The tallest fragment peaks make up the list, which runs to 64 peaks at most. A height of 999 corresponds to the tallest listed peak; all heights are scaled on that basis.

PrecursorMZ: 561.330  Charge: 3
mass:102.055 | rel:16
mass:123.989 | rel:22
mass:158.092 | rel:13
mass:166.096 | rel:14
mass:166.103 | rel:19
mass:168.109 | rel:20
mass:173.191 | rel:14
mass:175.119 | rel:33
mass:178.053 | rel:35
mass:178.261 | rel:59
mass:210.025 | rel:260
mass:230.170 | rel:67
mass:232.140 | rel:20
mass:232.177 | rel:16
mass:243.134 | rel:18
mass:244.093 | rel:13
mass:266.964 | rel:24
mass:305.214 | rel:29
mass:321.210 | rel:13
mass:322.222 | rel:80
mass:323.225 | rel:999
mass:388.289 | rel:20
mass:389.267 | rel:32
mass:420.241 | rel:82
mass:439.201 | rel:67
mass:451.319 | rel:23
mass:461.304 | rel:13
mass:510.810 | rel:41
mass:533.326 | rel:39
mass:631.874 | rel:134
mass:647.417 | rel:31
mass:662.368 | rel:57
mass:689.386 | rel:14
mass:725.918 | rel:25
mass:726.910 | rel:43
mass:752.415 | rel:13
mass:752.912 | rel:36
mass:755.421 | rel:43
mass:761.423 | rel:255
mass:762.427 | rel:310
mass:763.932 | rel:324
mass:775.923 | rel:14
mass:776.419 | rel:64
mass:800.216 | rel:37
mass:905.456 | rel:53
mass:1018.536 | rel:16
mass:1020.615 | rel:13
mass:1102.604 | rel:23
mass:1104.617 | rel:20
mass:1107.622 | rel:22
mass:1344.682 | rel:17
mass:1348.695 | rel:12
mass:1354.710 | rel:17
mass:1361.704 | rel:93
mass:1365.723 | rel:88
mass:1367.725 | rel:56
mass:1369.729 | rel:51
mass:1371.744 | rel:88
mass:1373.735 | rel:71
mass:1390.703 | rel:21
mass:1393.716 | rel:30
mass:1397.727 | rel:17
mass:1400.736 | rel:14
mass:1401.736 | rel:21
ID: (tmtpro)-DLENEIK(tmtpro)GR
Est. probability: 99%
PTMs: a TMTpro tag on the N-terminus and a TMTpro tag on K7
Chemical formula: C60[13C]14H126N16[15N]4O23
Calculated monoisotopic mass: 1680.9656 Da
Share of listed intensity explained: 16%
Precursor neutral mass: 1680.968 Da
Assignments:
175.119	y1
232.140	y2
389.267	y4 2+
1020.615	y6
510.810	y6 2+
631.874	y8 2+
420.241	b1
533.326	b2
662.368	b3
776.419	b4
905.456	b5
1018.536	b6
725.918	b7 2+
158.092	y1-NH3
647.417	y3-NH3
102.055	E immonium
305.214	whole tag

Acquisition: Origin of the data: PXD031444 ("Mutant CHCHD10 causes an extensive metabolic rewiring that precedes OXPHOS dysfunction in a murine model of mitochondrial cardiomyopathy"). The sample was obtained from Mus musculus. Conditions of this sample: material: heart. The proteins had been digested by trypsin. Mass spectrometer: Orbitrap Fusion Lumos. Fragmentation method: HCD.